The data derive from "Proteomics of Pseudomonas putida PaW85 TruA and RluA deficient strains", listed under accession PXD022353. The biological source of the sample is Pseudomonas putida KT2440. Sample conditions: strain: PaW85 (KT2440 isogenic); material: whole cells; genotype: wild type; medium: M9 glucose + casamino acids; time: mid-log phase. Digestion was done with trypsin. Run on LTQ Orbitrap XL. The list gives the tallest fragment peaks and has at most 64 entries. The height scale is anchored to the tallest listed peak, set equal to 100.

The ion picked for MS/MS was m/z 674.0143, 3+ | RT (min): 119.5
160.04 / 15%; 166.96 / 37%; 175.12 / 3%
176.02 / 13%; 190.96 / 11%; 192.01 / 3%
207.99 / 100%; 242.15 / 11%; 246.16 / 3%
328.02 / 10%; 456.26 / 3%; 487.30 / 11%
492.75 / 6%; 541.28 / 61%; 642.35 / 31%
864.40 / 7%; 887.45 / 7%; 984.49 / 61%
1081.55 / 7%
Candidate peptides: {"IQQQLVDNPPGGMPVAEAR": "good, 90%"}
Mods: none | Theoretical neutral mass: 2019.0208 Da | Mass error: +0.2 ppm | Share of listed intensity explained: 47% | Backbone bonds with an ion: 7 of 18 | Protein match: Protein FdhE homolog (fdhE, Q88QJ9) | Organism: Pseudomonas putida | Order not shown by the fragments: I1-Q2, Q3-N8, G11-M13, P14-E17
Peak labels: 175.12 y1; 242.15 b2; 246.16 y2; 492.75 y10(2+); 541.28 y11(2+); 642.35 y6; 887.45 y9; 984.49 y10; 1081.55 y11